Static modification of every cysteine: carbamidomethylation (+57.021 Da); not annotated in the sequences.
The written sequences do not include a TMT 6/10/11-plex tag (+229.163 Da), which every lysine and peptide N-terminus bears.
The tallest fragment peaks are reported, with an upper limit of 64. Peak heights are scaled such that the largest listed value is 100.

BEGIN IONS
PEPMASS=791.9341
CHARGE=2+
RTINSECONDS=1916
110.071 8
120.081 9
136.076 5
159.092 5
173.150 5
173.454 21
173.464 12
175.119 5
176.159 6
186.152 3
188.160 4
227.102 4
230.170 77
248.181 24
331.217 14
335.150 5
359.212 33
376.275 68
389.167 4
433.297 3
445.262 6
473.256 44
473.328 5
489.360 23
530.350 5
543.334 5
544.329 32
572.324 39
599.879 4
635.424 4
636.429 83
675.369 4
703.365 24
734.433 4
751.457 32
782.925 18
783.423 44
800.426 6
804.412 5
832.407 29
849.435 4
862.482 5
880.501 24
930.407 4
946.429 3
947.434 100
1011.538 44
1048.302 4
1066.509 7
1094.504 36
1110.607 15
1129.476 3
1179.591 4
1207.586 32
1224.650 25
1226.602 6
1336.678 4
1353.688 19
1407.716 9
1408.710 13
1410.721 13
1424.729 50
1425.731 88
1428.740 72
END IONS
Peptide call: ENVMEDFLK - near certain, 99%
Modifications: only the fixed ones | Molecular formula: C65[13C]8H117N13[15N]2O21S | Calculated monoisotopic mass: 1581.8478 Da | Precursor error: +3.7 ppm | Bond coverage: 8 of 8 | Taxon: Homo sapiens | Measured neutral mass: 1581.854 Da | Order not fixed by the main ion series: none
Marked peaks: 376.28 -> y1; 489.36 -> y2; 636.43 -> y3; 751.46 -> y4; 880.50 -> y5; 1011.54 -> y6; 1110.61 -> y7; 1224.65 -> y8; 359.21 -> b1; 473.26 -> b2; 572.32 -> b3; 703.37 -> b4; 832.41 -> b5; 947.43 -> b6; 1094.50 -> b7; 1207.59 -> b8; 734.43 -> y4-NH3; 862.48 -> y5-H2O; 930.41 -> b6-NH3; 331.22 -> a1; 445.26 -> a2; 544.33 -> a3; 675.37 -> a4; 804.41 -> a5; 1066.51 -> a7; 1179.59 -> a8; 782.93 -> parent-H2O^2; 783.42 -> parent-NH3^2; 120.08 -> imm. F; 230.17 -> intact tag

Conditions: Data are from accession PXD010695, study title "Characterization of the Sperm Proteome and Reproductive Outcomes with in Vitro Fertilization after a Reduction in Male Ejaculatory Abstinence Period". The material is from Homo sapiens. Experimental condition: material: sperm from semen; clinical group: normal. The peptides come from proteins digested with trypsin. MS/MS on Orbitrap Fusion, fragmentation by HCD.